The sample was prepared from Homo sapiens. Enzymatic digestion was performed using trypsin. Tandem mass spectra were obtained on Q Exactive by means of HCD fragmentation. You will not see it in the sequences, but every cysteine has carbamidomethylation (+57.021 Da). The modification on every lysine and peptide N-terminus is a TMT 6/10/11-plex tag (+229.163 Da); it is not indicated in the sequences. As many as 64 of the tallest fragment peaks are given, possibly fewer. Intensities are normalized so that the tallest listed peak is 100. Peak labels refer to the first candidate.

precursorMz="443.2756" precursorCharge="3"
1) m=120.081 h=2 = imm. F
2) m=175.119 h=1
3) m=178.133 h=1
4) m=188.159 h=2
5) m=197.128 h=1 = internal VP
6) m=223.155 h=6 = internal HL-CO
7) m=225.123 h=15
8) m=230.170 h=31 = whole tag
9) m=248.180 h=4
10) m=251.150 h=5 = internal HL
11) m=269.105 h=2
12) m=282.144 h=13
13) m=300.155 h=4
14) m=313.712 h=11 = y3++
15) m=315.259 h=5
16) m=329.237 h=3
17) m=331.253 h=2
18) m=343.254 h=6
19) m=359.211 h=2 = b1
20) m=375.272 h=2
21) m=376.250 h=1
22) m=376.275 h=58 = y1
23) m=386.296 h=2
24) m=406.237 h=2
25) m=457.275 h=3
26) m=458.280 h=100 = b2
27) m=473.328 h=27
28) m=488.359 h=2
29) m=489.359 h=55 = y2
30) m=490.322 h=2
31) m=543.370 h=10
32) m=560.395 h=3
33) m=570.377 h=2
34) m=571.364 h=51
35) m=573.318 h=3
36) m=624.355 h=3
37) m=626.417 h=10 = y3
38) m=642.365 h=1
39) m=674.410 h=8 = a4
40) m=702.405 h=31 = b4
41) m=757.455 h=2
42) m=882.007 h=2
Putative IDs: {"EVPFHLK": "probable"}
Calculated mass: 1326.8066 Da
Cleavages seen: 5 of 6